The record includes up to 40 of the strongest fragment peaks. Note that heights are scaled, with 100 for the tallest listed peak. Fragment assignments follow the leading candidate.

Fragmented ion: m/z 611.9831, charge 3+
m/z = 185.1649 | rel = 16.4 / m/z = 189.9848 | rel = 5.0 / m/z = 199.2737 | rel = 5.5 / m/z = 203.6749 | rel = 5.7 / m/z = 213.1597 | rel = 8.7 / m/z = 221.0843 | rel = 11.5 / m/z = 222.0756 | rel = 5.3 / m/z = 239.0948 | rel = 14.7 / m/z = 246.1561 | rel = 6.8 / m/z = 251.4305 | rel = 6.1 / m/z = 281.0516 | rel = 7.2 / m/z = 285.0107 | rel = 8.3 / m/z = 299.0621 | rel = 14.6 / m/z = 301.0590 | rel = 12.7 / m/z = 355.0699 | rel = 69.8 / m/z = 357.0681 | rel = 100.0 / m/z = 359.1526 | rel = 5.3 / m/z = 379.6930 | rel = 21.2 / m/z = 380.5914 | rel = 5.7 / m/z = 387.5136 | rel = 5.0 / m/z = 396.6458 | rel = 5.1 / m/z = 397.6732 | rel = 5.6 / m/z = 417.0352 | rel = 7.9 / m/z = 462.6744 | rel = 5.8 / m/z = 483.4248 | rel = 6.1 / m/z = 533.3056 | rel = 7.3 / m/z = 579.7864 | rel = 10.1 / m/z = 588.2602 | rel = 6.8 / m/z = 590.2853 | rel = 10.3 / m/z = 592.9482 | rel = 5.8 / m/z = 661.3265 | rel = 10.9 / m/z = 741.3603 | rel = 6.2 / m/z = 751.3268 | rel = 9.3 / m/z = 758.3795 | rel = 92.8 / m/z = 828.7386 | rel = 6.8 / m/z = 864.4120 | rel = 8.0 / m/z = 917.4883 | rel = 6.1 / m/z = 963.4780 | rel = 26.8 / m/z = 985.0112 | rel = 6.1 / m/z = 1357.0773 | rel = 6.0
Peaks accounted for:
ion	m/z
y2 +AR	246.16
y5 +NTE	590.29
y6 +A	661.33
y7 +P	758.38
y7^2+	379.69
b2 +VL	213.16
b8	963.48
a2	185.16
Candidates, best first:
* VLYDKTNEIPANTEAR (probable, 90%)
Modifications: none
Formula: C79H128N22O28
Precursor error: +0.3 ppm
Intensity explained: 33%
Bonds covered: 6 of 15
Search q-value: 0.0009
Protein match: Maltooligosaccharide ABC transporter solute-binding lipoprotein (malX, P59213)
Position in protein: 336-351
Order not shown by the fragments: V1-L2, Y3-E8, N12-E14, A15-R16

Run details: Taxonomy: Streptococcus pneumoniae. Cells grown 18 h on Columbia blood agar, washed in PBS, immobilised in LPI flow cells, surface-shaved with trypsin 20 min, overnight digestion, desalted; nanoLC C18, 90 min gradient, Orbitrap DDA HCD, label-free quantification. Protein cleavage by trypsin.